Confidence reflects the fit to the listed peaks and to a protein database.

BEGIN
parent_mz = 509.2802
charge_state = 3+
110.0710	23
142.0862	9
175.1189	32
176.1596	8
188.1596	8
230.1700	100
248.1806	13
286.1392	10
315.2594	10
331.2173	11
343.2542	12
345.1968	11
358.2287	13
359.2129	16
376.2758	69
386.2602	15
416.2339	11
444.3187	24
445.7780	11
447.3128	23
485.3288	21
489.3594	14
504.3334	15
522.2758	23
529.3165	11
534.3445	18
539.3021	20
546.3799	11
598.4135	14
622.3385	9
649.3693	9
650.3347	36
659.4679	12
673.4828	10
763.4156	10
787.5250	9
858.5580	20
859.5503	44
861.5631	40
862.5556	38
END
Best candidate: (tmt)-EYQLNDSAK(tmt), 99%
PTMs: a TMT 6/10/11-plex tag on the N-terminus and a TMT 6/10/11-plex tag on K9; Chemical formula: C61[13C]8H110N14[15N]2O22; Mass error: -0.1 ppm; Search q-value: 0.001; Taxon: Rattus norvegicus; Measured neutral mass: 1524.819 Da; Stretches of unproven order: none
Ions assigned: 230.17 cleaved tag, 331.22 a1, 359.21 b1, 376.28 y1, 447.31 y2, 522.28 b2, 534.34 y3, 622.34 a3, 649.37 y4, 650.33 b3, 763.42 b4

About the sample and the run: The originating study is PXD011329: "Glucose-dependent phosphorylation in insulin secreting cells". Organism of origin: Rattus norvegicus. The sample: strain: INS-1E; material: cell lysate; medium: Krebs-Ringer bicarbonate HEPES buffer; multiplexed conditions: high glucose 16.7 mM and low glucose 2.5 mM at 5, 30 and 60 min. Proteolytic enzyme: trypsin. Instrument of acquisition: LTQ Orbitrap Elite.